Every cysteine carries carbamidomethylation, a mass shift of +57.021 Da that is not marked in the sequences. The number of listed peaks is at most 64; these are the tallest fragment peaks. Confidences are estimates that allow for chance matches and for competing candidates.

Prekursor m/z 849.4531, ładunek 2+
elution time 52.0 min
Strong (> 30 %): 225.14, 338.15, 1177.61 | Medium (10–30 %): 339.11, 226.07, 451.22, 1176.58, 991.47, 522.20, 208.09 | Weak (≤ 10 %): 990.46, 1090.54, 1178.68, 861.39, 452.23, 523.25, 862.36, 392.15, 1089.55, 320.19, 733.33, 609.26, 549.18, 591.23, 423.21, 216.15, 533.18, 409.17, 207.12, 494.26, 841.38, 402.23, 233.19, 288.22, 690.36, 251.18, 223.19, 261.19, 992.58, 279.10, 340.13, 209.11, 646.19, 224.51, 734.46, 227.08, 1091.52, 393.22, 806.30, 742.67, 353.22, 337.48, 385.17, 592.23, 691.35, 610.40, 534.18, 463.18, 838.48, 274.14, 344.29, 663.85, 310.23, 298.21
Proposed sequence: SHILASVEQSLMNLR - 0.99
PTMs: none
Calculated mass: 1696.8930 Da
Error: -0.8 ppm
Explained intensity: 59%
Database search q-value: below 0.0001
Observed mass: 1696.892 Da
Peak assignments: 288.22: y(2) | 402.23: y(3) | 533.18: y(4) | 646.19: y(5) | 733.33: y(6) | 861.39: y(7) | 990.46: y(8) | 1089.55: y(9) | 1176.58: y(10) | 225.14: b(2) | 338.15: b(3) | 451.22: b(4) | 522.20: b(5) | 609.26: b(6) | 385.17: y(3)-17 | 207.12: b(2)-18 | 208.09: b(2)-17 | 320.19: b(3)-18 | 591.23: b(6)-18 | 690.36: b(7)-18 | 310.23: a(3) | 423.21: a(4) | 494.26: a(5) | 734.46: y(6) isotope

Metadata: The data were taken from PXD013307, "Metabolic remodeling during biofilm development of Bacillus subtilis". Taxonomy: Bacillus subtilis subsp. subtilis NCIB 3610 = ATCC 6051 = DSM 10. Time-resolved study of metabolic remodeling during pellicle biofilm development in Bacillus subtilis, combining metabolomics, transcriptomics and proteomics. Biofilm cells were sampled at time points from 8 to 32 hours of growth; these runs are proteomic analyses of late biofilm time points. Conditions of this sample: strain: NCIB 3610; material: pellicle biofilm cells; time: 28 h. The sample was digested using trypsin. The peptide ions were fragmented by HCD. Fragment tolerance: 0.5 m/z.